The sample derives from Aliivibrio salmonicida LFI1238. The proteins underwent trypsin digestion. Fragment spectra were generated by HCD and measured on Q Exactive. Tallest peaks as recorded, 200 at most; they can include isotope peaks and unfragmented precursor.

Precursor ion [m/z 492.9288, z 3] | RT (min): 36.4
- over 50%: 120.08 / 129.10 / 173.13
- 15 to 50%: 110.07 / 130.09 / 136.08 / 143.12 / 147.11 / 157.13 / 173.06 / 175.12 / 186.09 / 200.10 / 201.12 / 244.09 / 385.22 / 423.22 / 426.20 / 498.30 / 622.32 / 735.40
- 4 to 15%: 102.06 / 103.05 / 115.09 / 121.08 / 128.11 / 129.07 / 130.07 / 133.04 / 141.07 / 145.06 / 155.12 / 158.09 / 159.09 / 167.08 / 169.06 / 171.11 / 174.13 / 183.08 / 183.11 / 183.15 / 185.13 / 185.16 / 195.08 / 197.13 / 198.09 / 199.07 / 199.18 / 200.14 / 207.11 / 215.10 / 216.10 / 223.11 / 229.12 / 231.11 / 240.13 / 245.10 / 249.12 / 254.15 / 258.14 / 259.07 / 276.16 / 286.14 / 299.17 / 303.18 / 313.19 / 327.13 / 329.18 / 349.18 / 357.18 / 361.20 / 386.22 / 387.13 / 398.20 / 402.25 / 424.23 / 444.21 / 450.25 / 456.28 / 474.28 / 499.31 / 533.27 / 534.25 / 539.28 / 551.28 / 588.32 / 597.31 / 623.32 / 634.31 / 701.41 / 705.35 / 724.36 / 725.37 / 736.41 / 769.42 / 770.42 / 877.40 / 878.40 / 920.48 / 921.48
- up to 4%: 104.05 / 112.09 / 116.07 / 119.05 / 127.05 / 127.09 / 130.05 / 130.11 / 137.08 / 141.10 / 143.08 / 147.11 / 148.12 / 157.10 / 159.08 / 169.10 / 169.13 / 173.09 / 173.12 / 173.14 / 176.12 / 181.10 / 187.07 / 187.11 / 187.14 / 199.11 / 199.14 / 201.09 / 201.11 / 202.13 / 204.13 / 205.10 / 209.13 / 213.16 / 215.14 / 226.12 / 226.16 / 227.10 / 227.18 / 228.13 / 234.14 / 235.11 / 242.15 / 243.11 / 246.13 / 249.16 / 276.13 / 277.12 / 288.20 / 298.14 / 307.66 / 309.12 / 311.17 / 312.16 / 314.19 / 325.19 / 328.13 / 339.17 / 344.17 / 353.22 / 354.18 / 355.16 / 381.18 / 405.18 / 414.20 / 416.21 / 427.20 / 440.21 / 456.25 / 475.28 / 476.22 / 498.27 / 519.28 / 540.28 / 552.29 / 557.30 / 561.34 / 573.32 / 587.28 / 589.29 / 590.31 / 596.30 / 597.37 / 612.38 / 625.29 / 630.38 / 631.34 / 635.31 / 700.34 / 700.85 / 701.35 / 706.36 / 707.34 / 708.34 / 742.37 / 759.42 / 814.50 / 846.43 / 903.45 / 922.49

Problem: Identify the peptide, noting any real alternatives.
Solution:
1. TVN(+0.98)GAIGQIAQFEK [95%]

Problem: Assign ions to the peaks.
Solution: immonium E 102.06; immonium F 120.08; immonium F iso1 121.08; y1-H2O 129.10; y1-NH3 130.09; y1 147.11; y1 iso1 148.12; a2 173.13; a2 iso1 174.13; b2-H2O 183.11; b2 201.12; b2 iso1 202.13; internal GAI 242.15; internal N(+0.98)GA 244.09; internal N(+0.98)GA iso1 245.10; y2-H2O 258.14; y2 276.16; b3-H2O 298.14; internal IGQ 299.17; internal QIA 313.19; internal QIA iso1 314.19; b4-H2O 355.16; internal N(+0.98)GAI 357.18; internal QFE 405.18; a5 416.21; y3 423.22; y3 iso1 424.23; b5-H2O 426.20; b5-H2O iso1 427.20; b5 444.21; internal AQFE 476.22; y4-H2O 533.27; y4-NH3 534.25; b6-H2O 539.28; b6-H2O iso1 540.28; y4 551.28; y4 iso1 552.29; b6 557.30; b7-H2O 596.30; y5 622.32; y5 iso1 623.32; b8-H2O 724.36; y6 735.40; y6 iso1 736.41; b8 742.37; y7-NH3 846.43; y8-NH3 903.45; y8 920.48; y8 iso1 921.48; y8 iso2 922.49

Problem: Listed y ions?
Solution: y1, y2, y3, y4, y5, y6 and y8.